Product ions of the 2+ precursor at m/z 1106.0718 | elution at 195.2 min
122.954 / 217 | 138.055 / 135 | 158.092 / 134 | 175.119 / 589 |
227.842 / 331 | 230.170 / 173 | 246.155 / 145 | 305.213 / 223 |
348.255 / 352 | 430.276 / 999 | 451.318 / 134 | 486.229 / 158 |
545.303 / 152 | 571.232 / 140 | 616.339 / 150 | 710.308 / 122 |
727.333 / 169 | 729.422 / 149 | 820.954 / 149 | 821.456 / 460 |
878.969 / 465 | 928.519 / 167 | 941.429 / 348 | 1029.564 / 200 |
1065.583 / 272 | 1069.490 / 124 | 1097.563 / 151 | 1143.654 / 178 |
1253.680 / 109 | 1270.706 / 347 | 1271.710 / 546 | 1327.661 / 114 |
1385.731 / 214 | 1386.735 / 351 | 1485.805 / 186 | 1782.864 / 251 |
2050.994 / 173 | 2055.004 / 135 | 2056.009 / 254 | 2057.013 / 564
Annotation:
* 158.09 = y1-NH3
* 175.12 = y1
* 246.16 = y2
* 305.21 = tag ion
* 430.28 = y4
* 486.23 = internal-DRVD
* 545.30 = y5
* 571.23 = b2
* 616.34 = y6
* 710.31 = b3-NH3
* 727.33 = b3
* 729.42 = y7
* 820.95 = y15^2
* 928.52 = y9
* 941.43 = b5
* 1029.56 = y10
* 1069.49 = b6
* 1097.56 = precursor-NH3^2
* 1253.68 = y12-NH3
* 1270.71 = y12
* 1385.73 = y13
* 1386.74 = y13 M+1
Proposed peptides:
1. [+304.2071]-C[+47.9847]DRVDQLTAQLADLAAR [good]
Mods: a TMTpro tag on the N-terminus and trioxidation on C1; Formula: C84[13C]7H156N26[15N]2O33S; Precursor mass error: +0.2 ppm; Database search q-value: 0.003; Source protein: Vinculin (VCL, P18206); Position in protein: 545-561; Neutral mass: 2210.129 Da; Stretches of unproven order: C1-D2, A9-Q10, L14-A15

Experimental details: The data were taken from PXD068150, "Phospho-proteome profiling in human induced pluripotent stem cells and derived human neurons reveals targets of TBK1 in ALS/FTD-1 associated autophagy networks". Organism(s): Homo sapiens. Cell pellets lysed in guanidine HCl, reduced, alkylated, LysC/trypsin digested, TMTpro 18-plex labelled and pooled; TiO2 phosphopeptide enrichment with flow-through kept; high-pH reversed-phase fractionation; Orbitrap LC-MS/MS with HCD MS2. Experimental condition: method: TMTpro 18-plex, Orbitrap HCD MS2. Enzyme: trypsin. The spectra were recorded with HCD fragmentation.